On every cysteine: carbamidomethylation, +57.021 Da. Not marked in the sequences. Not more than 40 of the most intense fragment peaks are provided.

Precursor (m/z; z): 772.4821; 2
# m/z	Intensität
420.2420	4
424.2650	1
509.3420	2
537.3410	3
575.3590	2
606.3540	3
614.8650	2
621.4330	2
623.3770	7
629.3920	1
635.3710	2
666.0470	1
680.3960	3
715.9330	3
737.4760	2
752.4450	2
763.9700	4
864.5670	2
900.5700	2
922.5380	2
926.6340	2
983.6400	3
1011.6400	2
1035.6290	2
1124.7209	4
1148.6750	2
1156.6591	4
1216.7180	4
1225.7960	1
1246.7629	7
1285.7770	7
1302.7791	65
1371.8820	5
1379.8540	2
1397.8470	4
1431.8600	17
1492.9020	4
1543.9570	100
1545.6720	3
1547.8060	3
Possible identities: {"LKGPLLNKFLTTAK": "99%"}
Mass error: -0.1 ppm; Intensity explained: 75%; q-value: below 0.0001; Protein: Complement C3 (C3, P01024); Protein's organism: Homo sapiens; Order not shown by the fragments: P4-L5, N7-K8, T11-A13
Matched peaks: 420.2420 (y4) | 509.3420 (b5) | 614.8650 (y11-NH3 2+) | 623.3770 (y11 2+) | 680.3960 (y6) | 715.9330 (y13 2+) | 763.9700 (precursor-NH3 2+) | 864.5670 (b8) | 922.5380 (y8) | 983.6400 (a9) | 1011.6400 (b9) | 1035.6290 (y9) | 1124.7209 (b10) | 1285.7770 (y12-NH3) | 1302.7791 (y12) | 1379.8540 (b13-H2O) | 1397.8470 (b13) | 1543.9570 (precursor)

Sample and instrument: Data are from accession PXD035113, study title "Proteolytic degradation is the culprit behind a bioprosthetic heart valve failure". Origin (species): Homo sapiens. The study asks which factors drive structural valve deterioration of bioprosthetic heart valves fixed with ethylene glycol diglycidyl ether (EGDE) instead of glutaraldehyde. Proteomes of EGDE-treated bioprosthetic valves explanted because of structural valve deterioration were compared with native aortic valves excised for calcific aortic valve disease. Proteins were proteolysed with trypsin. Instrument | maXis.